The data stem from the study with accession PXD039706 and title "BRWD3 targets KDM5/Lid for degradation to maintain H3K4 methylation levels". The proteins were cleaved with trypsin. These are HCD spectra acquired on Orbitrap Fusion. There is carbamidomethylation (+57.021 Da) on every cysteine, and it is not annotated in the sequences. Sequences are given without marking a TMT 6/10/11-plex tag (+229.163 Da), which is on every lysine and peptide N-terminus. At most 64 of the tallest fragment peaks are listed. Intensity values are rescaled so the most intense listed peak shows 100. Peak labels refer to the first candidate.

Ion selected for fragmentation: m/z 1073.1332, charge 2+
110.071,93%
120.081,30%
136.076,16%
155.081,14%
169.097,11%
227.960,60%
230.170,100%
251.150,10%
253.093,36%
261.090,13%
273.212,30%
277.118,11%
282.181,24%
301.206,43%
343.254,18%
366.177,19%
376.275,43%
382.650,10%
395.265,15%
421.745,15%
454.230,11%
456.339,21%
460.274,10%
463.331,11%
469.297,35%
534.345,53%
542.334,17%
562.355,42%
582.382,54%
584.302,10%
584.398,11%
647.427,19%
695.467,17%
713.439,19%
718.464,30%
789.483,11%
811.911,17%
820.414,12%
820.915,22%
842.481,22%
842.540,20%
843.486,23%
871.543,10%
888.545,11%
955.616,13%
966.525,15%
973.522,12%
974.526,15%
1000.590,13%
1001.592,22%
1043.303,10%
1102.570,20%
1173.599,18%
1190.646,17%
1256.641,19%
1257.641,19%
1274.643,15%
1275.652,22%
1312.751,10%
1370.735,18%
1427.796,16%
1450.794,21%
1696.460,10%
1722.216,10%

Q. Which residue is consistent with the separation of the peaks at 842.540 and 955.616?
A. The residue mass of leucine or isoleucine (L/I) is 113.084, which matches the gap of 113.076.

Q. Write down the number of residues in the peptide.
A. A total of 16 residues.

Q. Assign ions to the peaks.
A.
376.275  y1 +K
534.345  y3 +GT
647.427  y4 +I
718.464  y5 +A
1190.646  y9
1450.794  y11 +FI
301.206  b1 +A
469.297  b3 +PA
582.382  b4 +I
695.467  b5 +I
842.540  b6 +F
955.616  b7 +I
1427.796  b11
273.212  a1
282.181  internal PAI
395.265  internal PAII
542.334  internal PAIIF
120.081  imm F
230.170  tag ion

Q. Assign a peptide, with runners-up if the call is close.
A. APAIIFIDELDAIGTK
Reliability: firm
Alternative assignments: none found